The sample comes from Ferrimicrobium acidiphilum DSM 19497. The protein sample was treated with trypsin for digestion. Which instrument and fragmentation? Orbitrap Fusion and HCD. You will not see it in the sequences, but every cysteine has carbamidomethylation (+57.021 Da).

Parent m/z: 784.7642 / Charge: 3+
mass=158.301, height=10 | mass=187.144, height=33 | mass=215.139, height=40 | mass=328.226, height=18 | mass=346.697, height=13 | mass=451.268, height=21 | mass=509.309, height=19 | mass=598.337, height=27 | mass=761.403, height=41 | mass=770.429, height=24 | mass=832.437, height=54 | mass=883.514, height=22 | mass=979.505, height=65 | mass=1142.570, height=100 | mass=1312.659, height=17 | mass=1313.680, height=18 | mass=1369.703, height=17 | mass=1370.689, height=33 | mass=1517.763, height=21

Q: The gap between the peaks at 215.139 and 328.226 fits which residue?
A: Peak-to-peak difference 113.087; matches leucine or isoleucine (L/I), residue mass 113.084.

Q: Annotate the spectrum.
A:
ion	m/z
y3	451.268
y4	598.337
y5	761.403
y6	832.437
y7	979.505
y8	1142.570
y10	1312.659
y11	1369.703
b2	215.139
b3	328.226
a2	187.144
PVVAAA internal	509.309

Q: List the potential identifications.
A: TLIPVVAAAFGGIYFAYFYLR - 99%

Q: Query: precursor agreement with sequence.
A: That is an error of -0.4 ppm, since the calculated m/z is 784.7645.

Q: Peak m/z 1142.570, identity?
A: m/z 1142.570 is assigned as y8, that is, the last 8 residues (YFAYFYLR), charge 1+.

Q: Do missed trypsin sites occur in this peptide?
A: None were missed.

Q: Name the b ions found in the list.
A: b2 and b3.